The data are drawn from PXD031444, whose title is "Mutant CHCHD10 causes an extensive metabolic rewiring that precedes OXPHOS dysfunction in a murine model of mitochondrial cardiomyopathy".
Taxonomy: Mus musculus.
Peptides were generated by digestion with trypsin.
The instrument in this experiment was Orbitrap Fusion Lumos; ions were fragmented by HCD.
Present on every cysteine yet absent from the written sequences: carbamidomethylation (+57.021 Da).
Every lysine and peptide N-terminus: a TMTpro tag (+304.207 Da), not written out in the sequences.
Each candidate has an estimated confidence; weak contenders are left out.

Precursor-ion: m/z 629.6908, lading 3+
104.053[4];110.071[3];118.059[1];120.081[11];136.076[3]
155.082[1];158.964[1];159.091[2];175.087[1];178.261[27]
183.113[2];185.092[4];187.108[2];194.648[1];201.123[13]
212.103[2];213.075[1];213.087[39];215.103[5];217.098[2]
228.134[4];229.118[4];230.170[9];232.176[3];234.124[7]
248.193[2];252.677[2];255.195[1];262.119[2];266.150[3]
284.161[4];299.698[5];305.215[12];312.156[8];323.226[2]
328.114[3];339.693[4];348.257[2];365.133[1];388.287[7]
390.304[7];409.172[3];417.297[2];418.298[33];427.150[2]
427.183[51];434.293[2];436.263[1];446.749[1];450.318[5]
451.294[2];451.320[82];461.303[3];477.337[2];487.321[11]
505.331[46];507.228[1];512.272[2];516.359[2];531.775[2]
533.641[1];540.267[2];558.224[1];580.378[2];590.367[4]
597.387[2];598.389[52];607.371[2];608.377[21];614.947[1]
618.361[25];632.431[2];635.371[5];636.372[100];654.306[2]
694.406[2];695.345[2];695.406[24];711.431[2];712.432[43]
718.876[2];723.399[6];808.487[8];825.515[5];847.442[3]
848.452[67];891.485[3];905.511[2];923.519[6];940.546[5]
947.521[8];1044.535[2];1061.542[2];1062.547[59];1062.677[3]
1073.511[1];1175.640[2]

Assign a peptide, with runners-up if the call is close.
ISMPDVDLNFK
Match confidence: high
Other candidates: nothing close

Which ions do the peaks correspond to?
451.320 y(1), 598.389 y(2), 299.698 y(2)++, 712.432 y(3), 825.515 y(4), 940.546 y(5), 418.298 b(1), 505.331 b(2), 636.372 b(3), 848.452 b(5), 947.521 b(6), 1062.547 b(7), 1175.640 b(8), 434.293 y(1)-NH3, 580.378 y(2)-H2O, 695.406 y(3)-NH3, 808.487 y(4)-NH3, 923.519 y(5)-NH3, 487.321 b(2)-H2O, 618.361 b(3)-H2O, 1044.535 b(7)-H2O, 390.304 a(1), 477.337 a(2), 608.377 a(3), 185.092 internal PD-CO, 187.108 internal DV-CO, 201.123 internal DL-CO, 213.087 internal PD, 215.103 internal DV, 228.134 internal LN, 229.118 internal DL, 234.124 internal NF-CO, 262.119 internal NF, 312.156 internal PDV, 427.183 internal PDVD, 540.267 internal PDVDL, 654.306 internal PDVDLN, 104.053 imm. M, 120.081 imm. F, 305.215 whole tag

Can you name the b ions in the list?
b1, b2, b3, b5, b6, b7 and b8.

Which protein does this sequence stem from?
AHNAK nucleoprotein (Ahnak, E9Q616), residues 1893 to 1903.